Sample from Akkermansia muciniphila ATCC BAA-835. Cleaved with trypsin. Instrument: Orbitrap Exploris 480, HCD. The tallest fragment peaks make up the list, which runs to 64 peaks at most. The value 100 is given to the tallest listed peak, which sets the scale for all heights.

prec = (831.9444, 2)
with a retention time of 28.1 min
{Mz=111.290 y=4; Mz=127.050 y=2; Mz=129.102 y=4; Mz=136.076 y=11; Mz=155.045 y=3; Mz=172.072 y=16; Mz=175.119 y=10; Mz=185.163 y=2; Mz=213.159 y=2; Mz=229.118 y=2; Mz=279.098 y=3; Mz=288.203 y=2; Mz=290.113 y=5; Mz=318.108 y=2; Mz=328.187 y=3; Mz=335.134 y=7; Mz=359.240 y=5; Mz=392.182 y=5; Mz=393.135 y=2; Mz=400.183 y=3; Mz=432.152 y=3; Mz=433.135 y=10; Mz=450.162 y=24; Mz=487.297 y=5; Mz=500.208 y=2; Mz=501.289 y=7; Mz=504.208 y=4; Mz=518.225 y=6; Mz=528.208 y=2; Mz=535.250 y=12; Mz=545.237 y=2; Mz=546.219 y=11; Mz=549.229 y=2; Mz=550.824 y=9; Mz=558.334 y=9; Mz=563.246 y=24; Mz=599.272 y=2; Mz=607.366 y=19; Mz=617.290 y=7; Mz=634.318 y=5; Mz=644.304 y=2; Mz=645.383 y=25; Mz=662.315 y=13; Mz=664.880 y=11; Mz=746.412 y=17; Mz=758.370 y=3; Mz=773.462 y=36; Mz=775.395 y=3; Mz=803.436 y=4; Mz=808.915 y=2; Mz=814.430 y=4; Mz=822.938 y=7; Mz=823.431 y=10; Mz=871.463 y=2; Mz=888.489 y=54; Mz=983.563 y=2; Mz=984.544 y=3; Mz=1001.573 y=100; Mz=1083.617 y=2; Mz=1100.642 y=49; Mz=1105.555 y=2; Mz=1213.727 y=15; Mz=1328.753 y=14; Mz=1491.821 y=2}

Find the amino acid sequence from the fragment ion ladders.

The precursor m/z of 831.9444 at charge 2+ translates to a neutral mass of 1661.874 Da.

From the C-terminus, the y series, with water plus one proton (19.018) as its origin:
y1 175.119: +156.101 = R
y2 288.203: +113.084 = L/I
y3 359.240: +71.037 = A
y4 487.297: +128.057 = Q
y5 558.334: +71.037 = A
y7 773.462: +215.128 = possibly K + S
y8 888.489: +115.027 = D
y9 1001.573: +113.084 = L/I
y10 1100.642: +99.069 = V
y11 1213.727: +113.085 = L/I
y12 1328.753: +115.026 = D
y13 1491.821: +163.068 = Y
What remains between the final y ion and the whole peptide (MH+)? 171.06 = possibly G + N

Beginning at a proton (1.007), read the b ions from the N-terminus:
b2 172.072: +171.065 = possibly G + N
b3 335.134: +163.062 = Y
b4 450.162: +115.028 = D
b5 563.246: +113.084 = L/I
b6 662.315: +99.069 = V
b7 775.395: +113.080 = L/I
b? 1105.555: +330.160 = a stretch that the mass alone does not identify

What the steps support is <171.065>YDLVLD<215.128>AQALR; they leave the rest open. I and L are not distinguished.

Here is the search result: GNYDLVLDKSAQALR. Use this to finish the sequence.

171.065 Da is GN, whose residues add up to 171.064.
215.128 Da is KS, whose residues add up to 215.127.
Total: 1661.874 Da calculated, 1661.874 Da from the precursor.

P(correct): 0.99
Ions assigned:
- 136.076: Y immonium
- 155.045: b2-NH3
- 172.072: b2
- 175.119: y1
- 185.163: internal LV-CO
- 213.159: internal LV
- 229.118: internal DL
- 279.098: internal YD
- 288.203: y2
- 318.108: b3-NH3
- 328.187: internal DLV
- 335.134: b3
- 359.240: y3
- 392.182: internal YDL
- 432.152: b4-H2O
- 433.135: b4-NH3
- 450.162: b4
- 487.297: y4
- 501.289: y9^2
- 535.250: a5
- 545.237: b5-H2O
- 546.219: b5-NH3
- 550.824: y10^2
- 558.334: y5
- 563.246: b5
- 607.366: y11^2
- 634.318: a6
- 644.304: b6-H2O
- 662.315: b6
- 664.880: y12^2
- 746.412: y13^2
- 758.370: b7-NH3
- 773.462: y7
- 775.395: b7
- 803.436: y14^2
- 822.938: parent-H2O^2
- 823.431: parent-NH3^2
- 871.463: y8-NH3
- 888.489: y8
- 983.563: y9-H2O
- 984.544: y9-NH3
- 1001.573: y9
- 1083.617: y10-NH3
- 1100.642: y10
- 1105.555: b10
- 1213.727: y11
- 1328.753: y12
- 1491.821: y13